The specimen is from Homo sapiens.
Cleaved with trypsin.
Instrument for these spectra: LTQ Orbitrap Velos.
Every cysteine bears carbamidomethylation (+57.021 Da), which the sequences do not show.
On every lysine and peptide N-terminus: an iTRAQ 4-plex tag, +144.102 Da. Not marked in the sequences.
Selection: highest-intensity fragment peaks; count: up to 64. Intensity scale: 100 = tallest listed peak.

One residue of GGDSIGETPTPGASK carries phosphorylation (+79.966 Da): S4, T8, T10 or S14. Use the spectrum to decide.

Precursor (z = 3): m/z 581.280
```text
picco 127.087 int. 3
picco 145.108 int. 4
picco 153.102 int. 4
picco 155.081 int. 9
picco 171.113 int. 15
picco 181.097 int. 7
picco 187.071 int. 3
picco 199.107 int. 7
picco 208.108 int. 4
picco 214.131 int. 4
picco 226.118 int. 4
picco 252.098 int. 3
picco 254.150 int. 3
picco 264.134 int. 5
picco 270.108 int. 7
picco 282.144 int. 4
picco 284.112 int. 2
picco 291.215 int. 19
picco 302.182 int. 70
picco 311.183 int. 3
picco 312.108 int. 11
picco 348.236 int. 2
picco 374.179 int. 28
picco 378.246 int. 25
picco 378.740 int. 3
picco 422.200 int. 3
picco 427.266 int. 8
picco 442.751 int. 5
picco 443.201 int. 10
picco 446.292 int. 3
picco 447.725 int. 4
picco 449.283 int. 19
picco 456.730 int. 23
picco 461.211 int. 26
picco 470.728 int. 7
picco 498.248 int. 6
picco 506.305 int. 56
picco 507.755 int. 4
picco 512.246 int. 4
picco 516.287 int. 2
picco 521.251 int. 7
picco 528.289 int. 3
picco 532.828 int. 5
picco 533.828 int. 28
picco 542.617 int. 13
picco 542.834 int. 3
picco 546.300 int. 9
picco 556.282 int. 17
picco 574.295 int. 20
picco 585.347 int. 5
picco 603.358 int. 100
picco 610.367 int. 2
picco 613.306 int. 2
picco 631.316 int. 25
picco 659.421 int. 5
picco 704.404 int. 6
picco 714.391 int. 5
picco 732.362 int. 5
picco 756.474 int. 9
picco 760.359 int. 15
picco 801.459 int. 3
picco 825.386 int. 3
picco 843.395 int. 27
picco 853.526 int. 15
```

The evidence from y6 at 704.404 and y7 at 801.459 fits T8 and not T10. The assignment to T8 agrees with b4 at 461.211, b5 at 574.295 and b6 at 631.316, while the assignment to S4 does not. The fragment evidence, y5++ at 302.182, y4 at 506.305 and y5 at 603.358, agrees with T8 but not with S14. The modified site is T8, giving GGDSIGET[Phospho]PTPGASK.

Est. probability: 99%
Matched peaks: y5 at 603.358, y5++ at 302.182, y4 at 506.305, b3 at 374.179, b8-H3PO4 at 843.395, b4 at 461.211, y2 at 378.246, b6 at 631.316, b5 at 574.295, y3 at 449.283, y1 at 291.215, b5-H2O at 556.282, internal IG at 171.113, b7 at 760.359, b4-H2O at 443.201, a5 at 546.300, internal PG at 155.081, internal PT-H2O at 181.097, internal PT at 199.107, y6 at 704.404, y8-H3PO4++ at 442.751, y5-H2O at 585.347, a7 at 732.362, internal PGA at 226.118, intact tag at 145.108, y7 at 801.459, internal GE at 187.071, internal PG-CO at 127.087, b6-H2O at 613.306